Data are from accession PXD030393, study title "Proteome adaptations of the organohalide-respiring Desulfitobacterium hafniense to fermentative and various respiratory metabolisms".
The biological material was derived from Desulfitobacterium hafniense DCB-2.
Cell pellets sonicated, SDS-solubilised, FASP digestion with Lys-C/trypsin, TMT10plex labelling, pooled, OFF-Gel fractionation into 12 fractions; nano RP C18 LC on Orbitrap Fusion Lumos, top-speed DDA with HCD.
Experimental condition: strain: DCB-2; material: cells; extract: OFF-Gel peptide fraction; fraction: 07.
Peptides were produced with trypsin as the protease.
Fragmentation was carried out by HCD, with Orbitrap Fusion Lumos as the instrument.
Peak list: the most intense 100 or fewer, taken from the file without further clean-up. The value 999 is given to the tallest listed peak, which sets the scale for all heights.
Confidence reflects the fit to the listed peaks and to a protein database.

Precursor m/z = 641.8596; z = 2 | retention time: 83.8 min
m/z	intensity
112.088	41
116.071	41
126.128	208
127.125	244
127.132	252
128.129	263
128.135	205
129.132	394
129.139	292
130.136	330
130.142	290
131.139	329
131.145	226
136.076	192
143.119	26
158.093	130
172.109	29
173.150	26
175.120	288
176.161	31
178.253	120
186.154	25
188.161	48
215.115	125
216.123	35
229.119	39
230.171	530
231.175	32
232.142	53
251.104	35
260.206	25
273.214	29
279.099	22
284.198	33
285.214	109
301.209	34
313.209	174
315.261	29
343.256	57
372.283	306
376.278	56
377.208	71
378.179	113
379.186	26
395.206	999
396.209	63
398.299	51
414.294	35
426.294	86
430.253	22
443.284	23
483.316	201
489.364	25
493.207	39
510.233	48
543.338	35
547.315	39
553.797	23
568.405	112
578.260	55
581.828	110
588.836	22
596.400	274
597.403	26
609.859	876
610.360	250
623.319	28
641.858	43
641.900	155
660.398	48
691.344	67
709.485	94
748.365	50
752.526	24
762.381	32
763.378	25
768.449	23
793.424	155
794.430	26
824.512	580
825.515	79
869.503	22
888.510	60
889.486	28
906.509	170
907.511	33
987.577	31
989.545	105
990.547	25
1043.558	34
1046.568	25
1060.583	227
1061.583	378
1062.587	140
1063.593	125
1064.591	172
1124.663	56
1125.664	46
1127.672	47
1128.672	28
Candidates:
1) [TMT6plex]-M[Oxidation]IGIIDYGR: very strong, 99%
Modifications: a TMT 6/10/11-plex tag on the N-terminus and oxidation on M1
Formula: C54[13C]4H96N13[15N]O16S
Theoretical neutral mass: 1281.6954 Da
Intensity explained: 71%
Bond coverage: 8 of 8
From protein: Imidazole glycerol phosphate synthase subunit HisH (hisH, B8FP22)
Protein positions: 1-9
Fragment annotation: 175.120 -> y(1) | 232.142 -> y(2) | 395.206 -> y(3) | 510.233 -> y(4) | 623.319 -> y(5) | 793.424 -> y(7) | 906.509 -> y(8) | 377.208 -> b(1) | 547.315 -> b(3) | 660.398 -> b(4) | 888.510 -> b(6) | 158.093 -> y(1)-NH3 | 215.115 -> y(2)-NH3 | 378.179 -> y(3)-NH3 | 493.207 -> y(4)-NH3 | 889.486 -> y(8)-NH3 | 426.294 -> b(2)-CH4SO | 483.316 -> b(3)-CH4SO | 596.400 -> b(4)-CH4SO | 709.485 -> b(5)-CH4SO | 824.512 -> b(6)-CH4SO | 987.577 -> b(7)-CH4SO | 609.859 -> prec-CH4SO++ | 641.858 -> prec++ | 284.198 -> internal IGI | 112.088 -> imm(R-NH3) | 136.076 -> imm(Y) | 230.171 -> intact tag | 126.128 -> reporter | 127.125 -> reporter | 127.132 -> reporter | 128.129 -> reporter | 128.135 -> reporter | 129.132 -> reporter | 129.139 -> reporter | 130.136 -> reporter | 130.142 -> reporter | 131.139 -> reporter | 131.145 -> reporter | 231.175 -> intact tag iso1 | 379.186 -> y(3)-NH3 iso1 | 396.209 -> y(3) iso1 | 597.403 -> b(4)-CH4SO iso1 | 610.360 -> prec-CH4SO++ iso1 | 794.430 -> y(7) iso1 | 825.515 -> b(6)-CH4SO iso1 | 907.511 -> y(8) iso1